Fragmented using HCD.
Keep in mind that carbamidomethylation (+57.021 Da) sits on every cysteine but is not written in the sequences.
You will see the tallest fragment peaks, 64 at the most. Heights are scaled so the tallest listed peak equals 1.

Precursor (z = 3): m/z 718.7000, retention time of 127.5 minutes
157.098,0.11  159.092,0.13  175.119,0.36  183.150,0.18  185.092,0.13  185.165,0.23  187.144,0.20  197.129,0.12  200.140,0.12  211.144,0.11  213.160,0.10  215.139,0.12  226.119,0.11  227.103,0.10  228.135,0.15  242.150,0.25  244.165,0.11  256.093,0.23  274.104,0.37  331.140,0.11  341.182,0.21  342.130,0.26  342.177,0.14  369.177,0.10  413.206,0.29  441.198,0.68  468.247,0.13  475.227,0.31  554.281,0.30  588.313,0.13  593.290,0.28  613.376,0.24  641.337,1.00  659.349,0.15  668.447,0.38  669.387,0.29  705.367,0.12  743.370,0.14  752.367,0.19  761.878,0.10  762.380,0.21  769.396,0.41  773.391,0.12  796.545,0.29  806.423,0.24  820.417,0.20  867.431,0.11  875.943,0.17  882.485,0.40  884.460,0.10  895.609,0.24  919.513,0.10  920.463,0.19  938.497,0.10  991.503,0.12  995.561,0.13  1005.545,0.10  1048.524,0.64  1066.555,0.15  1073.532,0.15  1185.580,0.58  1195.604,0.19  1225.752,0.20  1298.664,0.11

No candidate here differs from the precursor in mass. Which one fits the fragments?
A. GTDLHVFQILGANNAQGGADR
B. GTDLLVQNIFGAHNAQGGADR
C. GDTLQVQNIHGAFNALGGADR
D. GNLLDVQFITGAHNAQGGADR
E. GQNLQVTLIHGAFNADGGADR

C, i.e. GDTLQVQNIHGAFNALGGADR. The counts of b and y ions that match are 4 for A, 4 for B, 14 for C, 2 for D and 3 for E.

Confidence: 99%
Ion assignments: y1+ (175.12), y5+ (475.23), y6+ (588.31), y7+ (659.35), y8+ (773.39), y9+ (920.46), y10+ (991.50), y11+ (1048.52), y12+ (1185.58), y12++ (593.29), y13+ (1298.66), y16++ (820.42), y17++ (884.46), b3+ (274.10), y7-H2O+ (641.34), y15-H2O++ (761.88), y15-NH3++ (762.38), y17-NH3++ (875.94), b3-H2O+ (256.09), b4-H2O+ (369.18), int LGG (228.14), int ALG (242.15), int VQN (342.18)